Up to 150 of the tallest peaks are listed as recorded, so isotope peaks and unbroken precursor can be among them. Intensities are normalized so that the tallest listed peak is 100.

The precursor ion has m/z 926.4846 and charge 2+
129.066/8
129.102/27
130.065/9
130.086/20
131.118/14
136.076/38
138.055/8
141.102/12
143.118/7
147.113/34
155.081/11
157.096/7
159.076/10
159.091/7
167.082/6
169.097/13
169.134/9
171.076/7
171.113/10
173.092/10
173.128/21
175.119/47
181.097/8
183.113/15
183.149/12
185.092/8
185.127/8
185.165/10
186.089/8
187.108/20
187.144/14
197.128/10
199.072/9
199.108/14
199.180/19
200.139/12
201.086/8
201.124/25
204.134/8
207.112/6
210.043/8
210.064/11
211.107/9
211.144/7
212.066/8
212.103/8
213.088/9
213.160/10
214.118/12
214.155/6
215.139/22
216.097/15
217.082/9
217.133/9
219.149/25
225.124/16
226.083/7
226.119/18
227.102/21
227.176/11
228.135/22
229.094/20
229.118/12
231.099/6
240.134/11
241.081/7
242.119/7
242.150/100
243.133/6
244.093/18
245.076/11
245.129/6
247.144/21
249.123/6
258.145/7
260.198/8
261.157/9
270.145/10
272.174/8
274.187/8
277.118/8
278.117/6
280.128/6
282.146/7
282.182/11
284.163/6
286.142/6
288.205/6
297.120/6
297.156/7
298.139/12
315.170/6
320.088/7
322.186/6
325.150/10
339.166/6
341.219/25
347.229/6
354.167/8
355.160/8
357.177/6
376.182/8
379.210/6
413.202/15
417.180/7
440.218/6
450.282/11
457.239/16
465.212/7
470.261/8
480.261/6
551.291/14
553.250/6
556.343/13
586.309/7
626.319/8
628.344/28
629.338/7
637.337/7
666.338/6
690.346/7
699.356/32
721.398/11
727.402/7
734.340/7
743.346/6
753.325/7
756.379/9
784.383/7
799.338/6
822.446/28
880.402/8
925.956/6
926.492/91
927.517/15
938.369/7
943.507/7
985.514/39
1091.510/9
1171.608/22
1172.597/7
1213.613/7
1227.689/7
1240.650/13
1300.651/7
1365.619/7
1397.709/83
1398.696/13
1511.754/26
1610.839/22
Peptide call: IQVNPEK[Carboxymethyl]YTGIATGFR
Est. probability: 75%
Precursor neutral mass: 1850.955 Da
Peak assignments:
ion	m/z
Imm-Y	136.08
y1	175.12
a2	214.16
b2-NH3	225.12
b2	242.15
y2	322.19
b3	341.22
y3	379.21
int(PEK[Carboxymethyl])	413.20
int(VNPE)	440.22
y4	480.26
y5	551.29
y10^2	586.31
y12-H2O^2	690.35
y12^2	699.36
y7	721.40
int(PEK[Carboxymethyl]YTG)	734.34
y13^2	756.38
y8	822.45
y9	985.51
y10	1171.61
y11	1300.65
y12	1397.71
y13	1511.75

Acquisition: The study's record names Caenorhabditis elegans and Homo sapiens. Proteins were proteolysed with trypsin. Recorded with HCD fragmentation (instrument: Q Exactive HF).